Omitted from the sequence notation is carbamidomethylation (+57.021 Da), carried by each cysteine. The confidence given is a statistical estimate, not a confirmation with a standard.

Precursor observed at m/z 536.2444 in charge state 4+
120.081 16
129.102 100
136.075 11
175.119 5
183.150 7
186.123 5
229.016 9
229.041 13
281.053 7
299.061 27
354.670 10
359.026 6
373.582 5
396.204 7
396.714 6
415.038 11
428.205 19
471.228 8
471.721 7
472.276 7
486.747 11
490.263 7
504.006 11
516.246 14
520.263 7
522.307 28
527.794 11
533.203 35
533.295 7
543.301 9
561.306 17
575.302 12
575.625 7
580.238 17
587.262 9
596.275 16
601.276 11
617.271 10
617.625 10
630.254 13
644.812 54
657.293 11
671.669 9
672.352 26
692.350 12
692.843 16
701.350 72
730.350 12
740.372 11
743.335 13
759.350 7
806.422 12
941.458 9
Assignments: y8 (941.458) | y8 2+ (471.228) | y10 2+ +SY (596.275) | b4 (490.263) | b5 +A (561.306) | b10 2+ (601.276) | y10-H2O 2+ (587.262) | b5-H2O (543.301) | b6-NH3 (672.352) | immonium Y (136.075)
Call: KM[Oxidation]LTAQDM[Oxidation]SYDEARNLHS
How sure: low

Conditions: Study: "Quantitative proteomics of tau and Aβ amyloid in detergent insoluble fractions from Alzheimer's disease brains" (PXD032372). Species: Homo sapiens. Sample details: material: frontal cortex; clinical group: Alzheimer's disease. Protein digestion was performed with Lys-N. These are HCD spectra acquired on Orbitrap Eclipse.